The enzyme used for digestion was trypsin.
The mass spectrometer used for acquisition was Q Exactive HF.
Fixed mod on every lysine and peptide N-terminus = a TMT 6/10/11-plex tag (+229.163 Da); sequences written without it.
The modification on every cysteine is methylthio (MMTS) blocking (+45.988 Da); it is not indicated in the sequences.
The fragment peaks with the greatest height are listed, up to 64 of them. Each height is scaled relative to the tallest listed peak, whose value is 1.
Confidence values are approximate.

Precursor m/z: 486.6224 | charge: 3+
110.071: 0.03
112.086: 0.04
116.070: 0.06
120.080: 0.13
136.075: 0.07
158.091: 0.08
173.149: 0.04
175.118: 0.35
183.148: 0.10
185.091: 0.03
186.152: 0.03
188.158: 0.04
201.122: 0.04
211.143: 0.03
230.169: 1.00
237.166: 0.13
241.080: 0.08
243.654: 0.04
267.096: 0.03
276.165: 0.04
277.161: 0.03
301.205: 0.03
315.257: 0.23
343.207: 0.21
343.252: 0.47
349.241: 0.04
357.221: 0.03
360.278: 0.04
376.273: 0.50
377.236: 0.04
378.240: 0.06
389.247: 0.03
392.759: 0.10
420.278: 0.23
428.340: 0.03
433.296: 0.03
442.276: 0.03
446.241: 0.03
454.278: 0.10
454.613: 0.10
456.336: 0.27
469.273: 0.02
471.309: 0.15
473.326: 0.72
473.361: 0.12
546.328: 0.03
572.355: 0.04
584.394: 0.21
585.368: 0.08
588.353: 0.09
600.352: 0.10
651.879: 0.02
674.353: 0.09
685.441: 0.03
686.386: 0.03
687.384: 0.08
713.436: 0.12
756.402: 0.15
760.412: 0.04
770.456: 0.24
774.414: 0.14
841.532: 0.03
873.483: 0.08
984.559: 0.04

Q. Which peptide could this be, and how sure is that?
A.
* LQESSVVPLTR 99%

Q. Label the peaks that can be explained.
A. 175.118 (y(1)); 276.165 (y(2)); 389.247 (y(3)); 243.654 (y(4)^2); 585.368 (y(5)); 343.252 (b(1)); 471.309 (b(2)); 600.352 (b(3)); 687.384 (b(4)); 774.414 (b(5)); 873.483 (b(6)); 158.091 (y(1)-17); 469.273 (y(4)-17); 377.236 (y(7)-18^2); 756.402 (b(5)-18); 315.257 (a(1)); 572.355 (a(3)); 112.086 (Imm-R-17); 230.169 (intact tag)